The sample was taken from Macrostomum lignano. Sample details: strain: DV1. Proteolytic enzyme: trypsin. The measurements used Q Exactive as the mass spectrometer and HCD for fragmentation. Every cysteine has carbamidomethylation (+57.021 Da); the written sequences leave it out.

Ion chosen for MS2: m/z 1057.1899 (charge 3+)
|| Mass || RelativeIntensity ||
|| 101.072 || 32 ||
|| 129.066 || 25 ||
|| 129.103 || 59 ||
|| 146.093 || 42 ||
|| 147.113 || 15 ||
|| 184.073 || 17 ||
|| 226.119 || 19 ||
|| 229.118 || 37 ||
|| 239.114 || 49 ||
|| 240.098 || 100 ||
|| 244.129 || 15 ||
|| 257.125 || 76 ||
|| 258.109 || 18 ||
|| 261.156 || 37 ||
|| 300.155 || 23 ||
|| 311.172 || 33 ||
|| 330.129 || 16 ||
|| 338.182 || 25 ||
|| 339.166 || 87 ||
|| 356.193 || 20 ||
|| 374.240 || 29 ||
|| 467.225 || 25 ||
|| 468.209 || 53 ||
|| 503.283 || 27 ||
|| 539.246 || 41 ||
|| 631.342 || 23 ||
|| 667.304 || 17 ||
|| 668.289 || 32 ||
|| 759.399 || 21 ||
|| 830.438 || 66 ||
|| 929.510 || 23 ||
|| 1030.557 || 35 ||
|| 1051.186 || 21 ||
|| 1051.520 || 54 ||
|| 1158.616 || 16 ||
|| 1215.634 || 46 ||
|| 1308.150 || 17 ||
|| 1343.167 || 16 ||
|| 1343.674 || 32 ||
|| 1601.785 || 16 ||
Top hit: QQVEAELEDVADKLEEQGGATVAQQELNK - firm, 99%
Modified residues: none | Chemical formula: C132H217N37O53 | Monoisotopic mass: 3168.5422 Da | Precursor error: +1.8 ppm | Explained intensity: 91% | Bond coverage: 15 of 28 | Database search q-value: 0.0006
Explained peaks: b2-NH3 = 240.098, b3-NH3 = 339.166, b2 = 257.125, y7 = 830.438, y1-H2O = 129.103, parent-NH3+++ = 1051.520, b4-NH3 = 468.209, b2-H2O = 239.114, y12 = 1215.634, b5-NH3 = 539.246, y2 = 261.156, int VE = 229.118, y9 = 1030.557, b6-NH3 = 668.289, a1 = 101.072, y25++ isotope = 1343.674, y3 = 374.240, y4 = 503.283, int GA = 129.066, b3-H2O = 338.182, b4-H2O = 467.225, int VEA = 300.155, y8 = 929.510, y5 = 631.342, y6 = 759.399, parent-H2O+++ = 1051.186, b3 = 356.193, int EQ = 258.109, b6-H2O = 667.304, y11 = 1158.616, int EAE = 330.129, y25++ = 1343.167, y15 = 1601.785, y1 = 147.113, y2-NH3 = 244.129